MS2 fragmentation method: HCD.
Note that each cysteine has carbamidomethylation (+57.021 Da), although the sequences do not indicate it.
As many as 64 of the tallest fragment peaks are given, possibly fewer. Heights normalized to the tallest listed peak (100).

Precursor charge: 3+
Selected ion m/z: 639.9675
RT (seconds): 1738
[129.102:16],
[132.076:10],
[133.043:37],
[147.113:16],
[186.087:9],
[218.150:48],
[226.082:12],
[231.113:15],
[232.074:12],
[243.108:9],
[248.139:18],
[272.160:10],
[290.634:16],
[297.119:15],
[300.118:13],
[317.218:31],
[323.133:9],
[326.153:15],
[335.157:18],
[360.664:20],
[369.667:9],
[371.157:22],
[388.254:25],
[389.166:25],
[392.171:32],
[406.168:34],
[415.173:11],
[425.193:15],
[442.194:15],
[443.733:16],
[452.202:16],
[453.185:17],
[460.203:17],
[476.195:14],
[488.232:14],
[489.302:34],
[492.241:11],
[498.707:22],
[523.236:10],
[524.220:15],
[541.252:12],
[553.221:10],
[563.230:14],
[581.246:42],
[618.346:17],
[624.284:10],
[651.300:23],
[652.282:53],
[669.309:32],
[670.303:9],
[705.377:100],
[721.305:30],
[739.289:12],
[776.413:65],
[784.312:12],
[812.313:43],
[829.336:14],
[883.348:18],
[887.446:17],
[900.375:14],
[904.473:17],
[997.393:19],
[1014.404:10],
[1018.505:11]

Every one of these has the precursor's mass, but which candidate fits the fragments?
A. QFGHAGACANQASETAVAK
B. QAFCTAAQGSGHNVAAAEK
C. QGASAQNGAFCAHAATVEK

A, sequence QFGHAGACANQASETAVAK.

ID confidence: secure
Peaks accounted for: y7 705.377; y8 776.413; b7-NH3 652.282; y2 218.150; b8-NH3 812.313; b6-NH3 581.246; Imm-C(cam) 133.043; y5 489.302; b8-H2O^2+ 406.168; b7 669.309; y3 317.218; y4 388.254; int(ASET) 389.166; b7-H2O 651.300; b10-H2O^2+ 498.707; b10-NH3 997.393; b7^2+ 335.157; a2 248.139; b9-NH3 883.348; y6 618.346; y9-NH3 887.446; y9 904.473; b4-NH3 453.185; y9-H2O^2+ 443.733; b6-H2O^2+ 290.634; b4-H2O 452.202; y1-H2O 129.102; y1 147.113; b5-NH3 524.220; b7-H2O^2+ 326.153; b11-NH3^2+ 563.230; b9 900.375; b8 829.336; b5 541.252; int(AC) 232.074; y10 1018.505; b8^2+ 415.173; int(TAV) 272.160; b5-H2O 523.236; int(NQ) 243.108; int(AN) 186.087